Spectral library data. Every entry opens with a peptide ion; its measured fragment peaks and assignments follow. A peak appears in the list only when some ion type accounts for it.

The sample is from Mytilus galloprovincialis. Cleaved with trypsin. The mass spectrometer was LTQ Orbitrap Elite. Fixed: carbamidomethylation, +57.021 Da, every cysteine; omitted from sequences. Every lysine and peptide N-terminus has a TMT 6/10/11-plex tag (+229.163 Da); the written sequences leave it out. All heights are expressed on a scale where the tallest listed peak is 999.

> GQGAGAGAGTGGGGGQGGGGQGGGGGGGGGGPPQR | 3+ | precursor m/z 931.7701
175.1196 (105) (y1)
186.0878 (128) (internal QG)
229.0937 (108) (internal GGGG)
400.2305 (114) (y3)
472.2737 (112) (b3)
480.2578 (157) (y4-NH3)
497.2819 (230) (y4)
543.3088 (116) (b4)
554.3041 (115) (y5)
600.3314 (357) (b5)
643.3739 (141) (a6)
671.3698 (433) (b6)
725.3638 (209) (y8)
728.3906 (504) (b7)
782.3887 (165) (y9)
799.4272 (299) (b8)
839.4139 (396) (y10)
856.4490 (425) (b9)
896.4382 (345) (y11)
929.4957 (130) (a10)
953.4554 (486) (y12)
957.4938 (152) (b10)
1010.4758 (999) (y13)
1014.5103 (179) (b11)
1067.4962 (884) (y14)
1071.5353 (143) (b12)
1195.5532 (252) (y15)
1242.6077 (153) (b15)
1252.5790 (419) (y16)
1309.5928 (306) (y17)
1366.6219 (269) (y18)
1423.6415 (563) (y19)
Confidence in the match: 99%

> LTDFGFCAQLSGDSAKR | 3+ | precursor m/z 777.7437
120.0810 (687) (immonium F)
133.0432 (249) (immonium C(cam))
175.1193 (219) (y1)
230.1704 (999) (whole tag)
315.2599 (145) (a1)
343.2549 (164) (b1)
444.3025 (85) (b2)
559.3293 (539) (b3)
690.4478 (338) (y4)
706.3998 (252) (b4)
763.4181 (880) (b5)
862.4912 (121) (y6)
882.4954 (141) (a6)
910.4888 (618) (b6)
932.4996 (245) (y7-NH3)
949.5264 (400) (y7)
1042.5186 (155) (a7)
1045.5847 (183) (y8-NH3)
1062.6074 (353) (y8)
1070.5231 (220) (b7)
1141.5532 (166) (b8)
1173.6443 (130) (y9-NH3)
1190.6666 (171) (y9)
1261.6975 (127) (y10)
1269.6074 (115) (b9)
1421.7256 (138) (y11)
1422.7385 (141) (y11 M+1)
1608.7870 (93) (y13-NH3)
1625.8079 (214) (y13)
Confidence in the match: 99%